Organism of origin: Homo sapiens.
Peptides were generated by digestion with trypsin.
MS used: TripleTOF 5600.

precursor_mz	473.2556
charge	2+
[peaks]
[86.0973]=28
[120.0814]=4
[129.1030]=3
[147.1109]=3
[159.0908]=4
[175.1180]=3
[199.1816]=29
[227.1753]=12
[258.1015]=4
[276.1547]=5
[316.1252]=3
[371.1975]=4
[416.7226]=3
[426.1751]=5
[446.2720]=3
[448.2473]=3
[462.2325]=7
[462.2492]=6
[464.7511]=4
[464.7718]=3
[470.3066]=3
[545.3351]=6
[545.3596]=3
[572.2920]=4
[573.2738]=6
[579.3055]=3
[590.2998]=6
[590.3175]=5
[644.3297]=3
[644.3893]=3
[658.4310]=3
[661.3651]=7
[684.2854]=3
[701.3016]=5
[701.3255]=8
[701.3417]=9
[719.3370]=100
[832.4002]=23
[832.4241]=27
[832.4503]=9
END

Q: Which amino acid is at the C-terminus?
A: The residue is lysine (K).

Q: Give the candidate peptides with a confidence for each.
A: LLEQWEK [99%]

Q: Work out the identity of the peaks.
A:
- y(1), 147.1109
- y(2), 276.1547
- y(3), 462.2325
- y(4), 590.2998
- y(5), 719.3370
- y(6), 832.4241
- b(2), 227.1753
- y(1)-H2O, 129.1030
- y(4)-H2O, 572.2920
- y(4)-NH3, 573.2738
- y(5)-H2O, 701.3255
- a(2), 199.1816
- prec-NH3++, 464.7511
- Imm-L/I, 86.0973
- Imm-W, 159.0908